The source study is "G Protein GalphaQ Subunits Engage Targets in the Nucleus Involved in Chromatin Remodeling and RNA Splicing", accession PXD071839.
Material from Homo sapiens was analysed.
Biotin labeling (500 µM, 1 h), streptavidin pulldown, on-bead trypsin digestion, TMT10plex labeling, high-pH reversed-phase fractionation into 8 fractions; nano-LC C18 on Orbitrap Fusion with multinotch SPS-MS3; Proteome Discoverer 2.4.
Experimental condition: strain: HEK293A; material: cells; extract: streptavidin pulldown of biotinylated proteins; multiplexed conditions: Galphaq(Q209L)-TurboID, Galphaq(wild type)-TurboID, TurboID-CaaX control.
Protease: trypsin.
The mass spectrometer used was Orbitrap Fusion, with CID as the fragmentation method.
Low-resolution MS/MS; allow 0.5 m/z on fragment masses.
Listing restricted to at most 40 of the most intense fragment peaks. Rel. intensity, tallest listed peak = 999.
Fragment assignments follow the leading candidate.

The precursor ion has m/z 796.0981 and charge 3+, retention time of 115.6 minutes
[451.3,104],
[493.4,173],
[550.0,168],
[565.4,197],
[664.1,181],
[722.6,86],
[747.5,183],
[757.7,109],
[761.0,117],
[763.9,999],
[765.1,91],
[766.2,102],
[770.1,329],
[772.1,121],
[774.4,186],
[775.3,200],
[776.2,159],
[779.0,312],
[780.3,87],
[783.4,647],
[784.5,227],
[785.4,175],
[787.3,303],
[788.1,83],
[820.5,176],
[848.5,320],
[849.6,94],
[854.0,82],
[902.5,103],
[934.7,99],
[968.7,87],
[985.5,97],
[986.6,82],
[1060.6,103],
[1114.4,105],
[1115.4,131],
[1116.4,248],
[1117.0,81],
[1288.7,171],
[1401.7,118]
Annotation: 451.3 [y(1)]; 985.5 [y(6)]; 493.4 [y(6)^2]; 550.0 [y(7)^2]; 664.1 [y(9)^2]; 770.1 [y(11)^2]; 934.7 [y(14)^2]; 747.5 [b(4)]; 848.5 [b(5)]; 1060.6 [b(7)]; 1288.7 [b(9)]; 1401.7 [b(10)]; 968.7 [b(15)^2]; 774.4 [y(5)-NH3]; 761.0 [y(11)-H2O^2]; 820.5 [y(12)^2 or a(5)]; 849.6 [b(5) M+1]
Peptide: [TMTpro]-VDIDTPDIDIH[Carbamidomethyl]GPEGK[TMTpro]
Reliability: 0.50
Other contenders: [TMTpro]-VDIDTPDIDIHGPE[Carbamidomethyl]GK[TMTpro] (0.20)